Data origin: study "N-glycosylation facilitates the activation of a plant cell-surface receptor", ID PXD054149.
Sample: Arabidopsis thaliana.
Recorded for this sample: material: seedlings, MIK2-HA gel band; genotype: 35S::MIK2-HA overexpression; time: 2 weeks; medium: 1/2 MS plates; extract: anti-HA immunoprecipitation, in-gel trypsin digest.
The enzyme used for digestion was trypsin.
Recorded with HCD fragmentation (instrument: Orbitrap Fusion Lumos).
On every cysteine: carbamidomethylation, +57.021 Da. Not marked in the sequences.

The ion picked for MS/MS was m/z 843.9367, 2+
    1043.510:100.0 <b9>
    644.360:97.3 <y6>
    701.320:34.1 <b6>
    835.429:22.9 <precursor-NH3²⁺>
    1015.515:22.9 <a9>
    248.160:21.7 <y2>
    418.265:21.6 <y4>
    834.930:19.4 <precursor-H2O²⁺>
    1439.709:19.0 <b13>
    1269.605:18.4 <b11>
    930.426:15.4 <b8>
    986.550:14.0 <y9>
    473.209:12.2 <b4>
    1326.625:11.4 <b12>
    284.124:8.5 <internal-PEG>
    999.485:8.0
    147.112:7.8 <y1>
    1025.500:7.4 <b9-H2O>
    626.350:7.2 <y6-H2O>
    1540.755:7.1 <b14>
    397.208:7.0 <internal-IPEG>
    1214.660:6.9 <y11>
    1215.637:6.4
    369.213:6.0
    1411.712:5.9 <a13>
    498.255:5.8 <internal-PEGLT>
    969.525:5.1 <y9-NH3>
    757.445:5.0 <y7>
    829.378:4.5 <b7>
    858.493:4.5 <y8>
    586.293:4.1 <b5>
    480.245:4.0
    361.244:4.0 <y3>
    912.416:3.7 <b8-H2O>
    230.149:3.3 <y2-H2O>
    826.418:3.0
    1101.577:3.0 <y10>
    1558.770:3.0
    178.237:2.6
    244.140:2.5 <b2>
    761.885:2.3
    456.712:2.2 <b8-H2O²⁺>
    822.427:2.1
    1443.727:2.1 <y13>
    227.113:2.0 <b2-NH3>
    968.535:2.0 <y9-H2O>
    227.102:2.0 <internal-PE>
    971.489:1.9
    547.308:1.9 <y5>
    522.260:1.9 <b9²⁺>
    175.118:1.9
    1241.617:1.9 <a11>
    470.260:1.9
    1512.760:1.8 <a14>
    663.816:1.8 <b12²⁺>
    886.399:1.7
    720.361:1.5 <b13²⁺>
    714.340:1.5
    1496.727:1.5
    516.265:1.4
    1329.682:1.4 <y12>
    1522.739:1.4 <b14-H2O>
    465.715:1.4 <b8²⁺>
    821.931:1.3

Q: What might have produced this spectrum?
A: SRNDLDQTIPEGLTK
Estimated confidence: very strong, 99%

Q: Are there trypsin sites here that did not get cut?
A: The chain stayed uncut after R2, which makes 1.

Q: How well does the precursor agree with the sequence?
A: The calculated m/z is 843.9365, so the error is +0.2 ppm.